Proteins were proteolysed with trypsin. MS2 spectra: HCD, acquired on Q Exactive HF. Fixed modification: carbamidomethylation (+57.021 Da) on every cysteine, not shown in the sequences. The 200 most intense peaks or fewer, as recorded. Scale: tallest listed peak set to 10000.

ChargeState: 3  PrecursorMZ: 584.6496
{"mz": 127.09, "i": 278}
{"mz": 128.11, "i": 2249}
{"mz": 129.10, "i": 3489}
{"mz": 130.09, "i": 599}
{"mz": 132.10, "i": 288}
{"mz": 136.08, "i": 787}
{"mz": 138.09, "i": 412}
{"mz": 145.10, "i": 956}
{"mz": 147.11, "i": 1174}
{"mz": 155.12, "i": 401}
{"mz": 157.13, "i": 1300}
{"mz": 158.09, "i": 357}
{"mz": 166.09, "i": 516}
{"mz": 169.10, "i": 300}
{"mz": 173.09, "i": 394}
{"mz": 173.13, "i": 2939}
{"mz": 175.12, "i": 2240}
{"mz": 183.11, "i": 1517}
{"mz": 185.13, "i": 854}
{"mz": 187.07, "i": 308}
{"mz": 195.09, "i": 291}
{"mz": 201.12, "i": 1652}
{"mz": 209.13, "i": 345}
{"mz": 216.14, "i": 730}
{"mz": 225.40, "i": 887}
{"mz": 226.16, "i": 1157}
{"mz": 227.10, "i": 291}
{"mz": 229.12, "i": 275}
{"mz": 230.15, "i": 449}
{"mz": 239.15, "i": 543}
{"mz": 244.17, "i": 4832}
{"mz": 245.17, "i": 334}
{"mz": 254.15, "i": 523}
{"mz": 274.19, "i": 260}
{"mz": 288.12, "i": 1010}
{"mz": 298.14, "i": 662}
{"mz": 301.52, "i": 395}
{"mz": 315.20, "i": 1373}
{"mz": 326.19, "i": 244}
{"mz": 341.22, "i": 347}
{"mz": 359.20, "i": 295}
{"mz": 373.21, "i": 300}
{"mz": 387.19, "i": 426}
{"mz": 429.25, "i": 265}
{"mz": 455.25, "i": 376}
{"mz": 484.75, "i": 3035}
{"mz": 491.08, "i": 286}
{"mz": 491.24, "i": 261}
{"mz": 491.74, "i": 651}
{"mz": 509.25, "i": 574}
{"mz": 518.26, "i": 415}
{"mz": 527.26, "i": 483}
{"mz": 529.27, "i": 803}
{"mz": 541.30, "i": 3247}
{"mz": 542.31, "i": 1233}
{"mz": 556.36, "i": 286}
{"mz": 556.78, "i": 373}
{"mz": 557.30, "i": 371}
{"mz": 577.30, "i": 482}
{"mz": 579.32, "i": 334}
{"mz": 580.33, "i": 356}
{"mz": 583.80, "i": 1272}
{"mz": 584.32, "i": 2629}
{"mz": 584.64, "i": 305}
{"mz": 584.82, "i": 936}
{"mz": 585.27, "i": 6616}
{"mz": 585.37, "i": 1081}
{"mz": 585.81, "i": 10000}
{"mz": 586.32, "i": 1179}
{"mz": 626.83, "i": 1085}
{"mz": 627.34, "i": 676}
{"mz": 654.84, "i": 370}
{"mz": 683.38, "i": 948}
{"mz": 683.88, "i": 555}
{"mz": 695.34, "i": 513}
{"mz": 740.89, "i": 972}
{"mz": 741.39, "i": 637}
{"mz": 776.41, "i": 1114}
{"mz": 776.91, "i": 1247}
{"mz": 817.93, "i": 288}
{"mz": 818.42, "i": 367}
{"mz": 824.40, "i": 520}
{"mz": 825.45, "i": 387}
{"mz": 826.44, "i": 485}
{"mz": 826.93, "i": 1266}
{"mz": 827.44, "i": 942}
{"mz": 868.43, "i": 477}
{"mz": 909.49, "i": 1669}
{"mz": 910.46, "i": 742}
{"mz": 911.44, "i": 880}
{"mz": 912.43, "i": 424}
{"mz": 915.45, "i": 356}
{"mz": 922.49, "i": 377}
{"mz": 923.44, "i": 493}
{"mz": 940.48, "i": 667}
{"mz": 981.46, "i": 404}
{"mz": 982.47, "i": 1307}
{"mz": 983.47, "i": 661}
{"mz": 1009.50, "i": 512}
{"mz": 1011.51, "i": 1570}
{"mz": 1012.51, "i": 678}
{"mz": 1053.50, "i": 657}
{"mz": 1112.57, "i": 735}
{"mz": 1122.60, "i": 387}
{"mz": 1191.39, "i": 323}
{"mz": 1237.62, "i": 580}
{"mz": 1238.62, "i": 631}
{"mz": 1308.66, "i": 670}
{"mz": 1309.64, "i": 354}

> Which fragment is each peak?
y1 +K at 147.11 | y2 +P at 244.17 | y3 +A at 315.20 | y5 +PE at 541.30 | y8 +PRD at 909.49 | y8^2 at 455.25 | y11^2 +SKQ at 626.83 | y12^2 +L at 683.38 | y13^2 +D at 740.89 | y14^2 +A at 776.41 | y15^2 +T at 826.93 | b2 +VT at 201.12 | b4 +AD at 387.19 | y1-H2O at 129.10 | y1-NH3 at 130.09 | y2-H2O at 226.16 | y15-H2O^2 at 817.93 | y15-NH3^2 at 818.42 | b2-H2O at 183.11 | b3-H2O at 254.15 | b8-H2O at 825.45 | b8-NH3 at 826.44 | a2 at 173.13 | int(TAD) at 288.12 | int(PEA) at 298.14 | y2 M+1 at 245.17 | y11^2 M+1 at 627.34 | y12^2 M+1 at 683.88 | y13^2 M+1 at 741.39 | y14^2 M+1 at 776.91 | y15^2 M+1 at 827.44

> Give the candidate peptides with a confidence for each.
VTADLSKQPRDPEAPK, 0.99